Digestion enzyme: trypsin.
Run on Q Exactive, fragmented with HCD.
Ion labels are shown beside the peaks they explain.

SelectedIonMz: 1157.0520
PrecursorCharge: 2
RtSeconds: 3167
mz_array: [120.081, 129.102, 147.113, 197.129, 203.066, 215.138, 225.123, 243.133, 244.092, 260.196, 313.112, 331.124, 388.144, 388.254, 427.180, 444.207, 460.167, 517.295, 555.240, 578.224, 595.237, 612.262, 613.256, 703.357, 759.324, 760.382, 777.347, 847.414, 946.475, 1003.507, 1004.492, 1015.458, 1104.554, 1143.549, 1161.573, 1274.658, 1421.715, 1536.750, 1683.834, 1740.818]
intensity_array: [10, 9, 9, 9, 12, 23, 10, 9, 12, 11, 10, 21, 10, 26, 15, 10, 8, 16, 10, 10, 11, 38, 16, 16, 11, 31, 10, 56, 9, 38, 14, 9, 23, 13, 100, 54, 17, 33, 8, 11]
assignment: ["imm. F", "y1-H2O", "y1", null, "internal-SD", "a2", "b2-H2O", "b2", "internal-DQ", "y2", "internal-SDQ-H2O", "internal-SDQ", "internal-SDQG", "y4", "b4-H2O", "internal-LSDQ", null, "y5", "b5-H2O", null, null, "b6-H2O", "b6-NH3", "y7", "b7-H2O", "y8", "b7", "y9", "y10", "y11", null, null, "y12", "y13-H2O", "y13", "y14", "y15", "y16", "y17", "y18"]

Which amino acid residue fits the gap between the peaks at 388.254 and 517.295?
That is a gap of 129.041, so it matches glutamate (E) (residue mass 129.043).

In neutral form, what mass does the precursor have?
M = (m/z − 1.00728) × 2 = 2312.089 Da.

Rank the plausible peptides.
1. ELSDQGFN(deam)FIGTGVSGGEEGALK (firm, 99%)

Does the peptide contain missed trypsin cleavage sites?
Zero missed sites.